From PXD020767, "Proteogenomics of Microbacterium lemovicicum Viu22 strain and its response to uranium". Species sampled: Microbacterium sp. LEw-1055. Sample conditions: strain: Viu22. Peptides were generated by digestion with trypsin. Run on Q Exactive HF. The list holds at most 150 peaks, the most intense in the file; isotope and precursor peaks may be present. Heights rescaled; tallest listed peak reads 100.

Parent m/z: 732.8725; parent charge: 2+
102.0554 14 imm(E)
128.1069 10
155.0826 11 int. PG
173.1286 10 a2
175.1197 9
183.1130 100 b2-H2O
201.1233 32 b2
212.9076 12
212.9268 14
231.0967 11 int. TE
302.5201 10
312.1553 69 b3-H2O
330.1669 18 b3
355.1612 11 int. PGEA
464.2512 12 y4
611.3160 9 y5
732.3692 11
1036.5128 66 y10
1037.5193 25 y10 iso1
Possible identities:
  VTEVPGEAAFYGPK (prob. 0.90)
Mods: none | Elemental formula: C68H101N15O21 | Calculated monoisotopic mass: 1463.7296 Da | Intensity explained: 85% | Cleavages seen: 5 of 13 | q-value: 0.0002 | Order taken from the database: V1-T2, P5-A9, Y11-K14